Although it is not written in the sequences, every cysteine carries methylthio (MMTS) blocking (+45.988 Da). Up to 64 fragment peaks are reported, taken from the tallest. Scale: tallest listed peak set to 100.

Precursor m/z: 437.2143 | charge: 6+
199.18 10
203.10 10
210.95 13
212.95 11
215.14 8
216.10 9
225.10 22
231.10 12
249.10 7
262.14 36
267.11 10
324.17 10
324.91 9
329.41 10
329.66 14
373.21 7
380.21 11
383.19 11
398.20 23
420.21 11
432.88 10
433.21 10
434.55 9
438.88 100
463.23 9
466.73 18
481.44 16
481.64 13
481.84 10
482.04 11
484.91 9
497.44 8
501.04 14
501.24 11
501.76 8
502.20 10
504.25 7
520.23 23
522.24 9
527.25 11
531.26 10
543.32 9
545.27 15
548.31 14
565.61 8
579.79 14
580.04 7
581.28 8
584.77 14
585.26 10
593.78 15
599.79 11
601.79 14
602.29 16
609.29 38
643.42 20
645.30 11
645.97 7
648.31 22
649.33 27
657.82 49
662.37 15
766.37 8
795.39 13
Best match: TNSHVKEELEHPGVEHFKEEDK
Probability correct: 0.90
Theoretical neutral mass: 2617.2409 Da
Mass error: +0.5 ppm
Matched intensity: 40%
Backbone bonds with an ion: 7 of 21
Source protein: PHD finger protein 3 (PHF3, Q92576)
Residues: 639-660
Species: Homo sapiens
Order taken from the database: T1-N2, S3-H11, G13-E15, K18-E20, D21-K22
Ion assignments:
m/z 216.10: b2
m/z 225.10: internal-SH
m/z 249.10: internal-EH-H2O
m/z 262.14: y2
m/z 267.11: internal-EH
m/z 324.17: internal-SHV
m/z 383.19: internal-PGVE
m/z 398.20: y6++
m/z 438.88: y11+++
m/z 466.73: y7++
m/z 522.24: y8-H2O++
m/z 609.29: y10++
m/z 648.31: y5
m/z 657.82: y11++
m/z 795.39: y6

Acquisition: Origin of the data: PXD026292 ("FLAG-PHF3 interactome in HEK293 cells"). Source organism: Homo sapiens. The study identifies PHF3 as a reader of the phosphorylated RNA polymerase II C-terminal domain and a regulator of transcription and mRNA stability. This dataset maps the PHF3 interactome: FLAG-tagged PHF3 was transiently expressed in HEK293T cells and immunoprecipitated with anti-FLAG beads, with empty-vector immunoprecipitations as controls, across several independent experiments. Conditions of this sample: strain: HEK293T; material: cells (anti-FLAG immunoprecipitate); time: 48 h after transfection. enzyme=trypsin. Spectra were acquired by HCD fragmentation; the instrument was Q Exactive.